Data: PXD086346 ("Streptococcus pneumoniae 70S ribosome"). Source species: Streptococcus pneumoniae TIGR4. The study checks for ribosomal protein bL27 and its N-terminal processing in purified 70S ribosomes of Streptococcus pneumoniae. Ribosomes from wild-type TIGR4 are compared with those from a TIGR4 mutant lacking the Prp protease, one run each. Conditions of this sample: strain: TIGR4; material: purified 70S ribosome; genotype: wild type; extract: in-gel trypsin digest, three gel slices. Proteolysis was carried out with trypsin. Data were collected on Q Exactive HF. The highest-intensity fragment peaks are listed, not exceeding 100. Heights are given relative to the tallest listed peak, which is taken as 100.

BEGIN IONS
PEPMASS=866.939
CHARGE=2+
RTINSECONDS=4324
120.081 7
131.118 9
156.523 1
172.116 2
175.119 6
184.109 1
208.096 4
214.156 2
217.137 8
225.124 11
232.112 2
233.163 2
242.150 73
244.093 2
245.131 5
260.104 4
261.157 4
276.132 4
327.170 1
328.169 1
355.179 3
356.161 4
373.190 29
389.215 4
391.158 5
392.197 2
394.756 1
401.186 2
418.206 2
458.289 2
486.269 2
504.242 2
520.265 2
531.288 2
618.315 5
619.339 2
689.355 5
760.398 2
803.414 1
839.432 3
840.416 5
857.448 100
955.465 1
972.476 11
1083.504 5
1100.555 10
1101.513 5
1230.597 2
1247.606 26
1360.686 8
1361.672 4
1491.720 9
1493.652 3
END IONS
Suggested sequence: IQMIFQDPAASLNER, probability 99%
PTMs: none
Share of listed intensity explained: 85%
Species: Streptococcus pneumoniae
Residues whose order the peaks leave open: I1-Q2, F5-Q6, N13-E14
Marked peaks: {"120.081": "immonium F", "175.119": "y1", "214.156": "a2", "217.137": "int MI-CO", "225.124": "b2-NH3", "232.112": "int QM-CO", "242.150": "b2", "244.093": "int QD", "245.131": "int MI", "260.104": "int QM", "276.132": "int FQ", "355.179": "b3-H2O", "356.161": "b3-NH3", "373.190": "b3", "389.215": "int IFQ", "391.158": "int FQD", "418.206": "y3", "486.269": "b4", "504.242": "int IFQD", "531.288": "y4", "618.315": "y5", "689.355": "y6", "760.398": "y7", "839.432": "y8-H2O", "840.416": "y8-NH3", "857.448": "y8", "955.465": "b8-H2O", "972.476": "y9", "1083.504": "y10-NH3", "1247.606": "y11", "1360.686": "y12", "1491.720": "y13"}